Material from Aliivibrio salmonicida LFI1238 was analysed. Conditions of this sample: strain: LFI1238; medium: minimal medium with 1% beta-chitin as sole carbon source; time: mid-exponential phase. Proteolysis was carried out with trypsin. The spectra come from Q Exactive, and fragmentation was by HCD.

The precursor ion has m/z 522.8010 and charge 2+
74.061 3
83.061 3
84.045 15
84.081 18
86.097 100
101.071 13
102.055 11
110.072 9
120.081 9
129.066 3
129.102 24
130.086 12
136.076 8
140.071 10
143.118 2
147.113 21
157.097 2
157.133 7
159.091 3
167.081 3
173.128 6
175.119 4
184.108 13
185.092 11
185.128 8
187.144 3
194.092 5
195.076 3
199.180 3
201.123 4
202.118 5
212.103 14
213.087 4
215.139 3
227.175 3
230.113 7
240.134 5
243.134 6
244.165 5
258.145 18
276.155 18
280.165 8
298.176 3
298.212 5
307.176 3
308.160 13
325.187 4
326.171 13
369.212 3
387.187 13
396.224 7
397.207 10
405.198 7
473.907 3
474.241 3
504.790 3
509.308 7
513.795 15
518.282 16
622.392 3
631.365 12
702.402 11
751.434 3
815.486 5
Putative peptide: QTLALLEEK
Confidence in the match: 99%
Lower-ranked matches: nothing close
Precursor error: +1.1 ppm
Share of listed intensity explained: 75%
Cleavages seen: 7 of 8
Protein match: Arsenate reductase (VSAL_I2385, B6EJT8)
Neutral mass: 1043.587 Da
What each peak is:
y1 +K	147.113
y2 +E	276.155
y3 +E	405.198
y4 +L	518.282
y5 +L	631.365
y6 +A	702.402
y7 +L	815.486
b2 +QT	230.113
y1-18	129.102
y1-17	130.086
y2-18	258.145
y3-18	387.187
b2-18	212.103
b2-17	213.087
b3-18	325.187
b3-17	326.171
b4-18	396.224
b4-17	397.207
b5-18	509.308
b6-18	622.392
b7-18	751.434
a1	101.071
a2	202.118
precursor-18^2	513.795
internal LA-28	157.133
internal LA	185.128
internal TL-28	187.144
internal LL-28	199.180
internal TL	215.139
internal LL	227.175
internal LE	243.134
internal LAL	298.212
Imm-T	74.061
Imm-E-18	84.045
Imm-K-17	84.081
Imm-L/I	86.097
Imm-E	102.055